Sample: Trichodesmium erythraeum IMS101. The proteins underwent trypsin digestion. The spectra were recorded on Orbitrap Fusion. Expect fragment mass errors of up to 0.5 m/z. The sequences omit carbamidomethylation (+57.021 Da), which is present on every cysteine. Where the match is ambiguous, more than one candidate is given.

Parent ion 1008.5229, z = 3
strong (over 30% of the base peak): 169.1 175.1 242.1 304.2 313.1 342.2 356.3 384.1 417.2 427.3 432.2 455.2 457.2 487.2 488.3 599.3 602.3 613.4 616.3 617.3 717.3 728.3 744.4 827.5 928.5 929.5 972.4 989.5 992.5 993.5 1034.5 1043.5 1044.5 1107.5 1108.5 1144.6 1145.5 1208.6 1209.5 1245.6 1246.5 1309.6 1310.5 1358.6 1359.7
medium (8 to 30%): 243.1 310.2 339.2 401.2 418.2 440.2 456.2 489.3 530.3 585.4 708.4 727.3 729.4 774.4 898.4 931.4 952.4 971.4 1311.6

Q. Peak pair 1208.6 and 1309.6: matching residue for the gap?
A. The distance between the peaks is 101.0, which fits the residue mass of threonine (T), 101.0.

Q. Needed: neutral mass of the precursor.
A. Using (m/z − 1.00728) × 3, the mass is 3022.547 Da.

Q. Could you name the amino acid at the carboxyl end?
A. The residue is arginine (R).

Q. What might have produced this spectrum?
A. GIAAAAFQTGTPVIFGVLTTDTM(ox)QQALER
Confidence in the match: 99%
Lower-ranked matches: n/a

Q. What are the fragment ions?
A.
  175.1 y1
  304.2 y2
  417.2 y3
  488.3 y4
  616.3 y5
  744.4 y6
  992.5 y8
  1107.5 y9
  1208.6 y10
  1309.6 y11
  242.1 b3
  313.1 b4
  455.2 b6
  602.3 b7
  989.5 b11
  727.3 y6-17
  971.4 b11-18
  993.5 y8 13C
  1310.5 y11 13C

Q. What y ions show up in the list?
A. y1, y2, y3, y4, y5, y6, y8, y9, y10 and y11.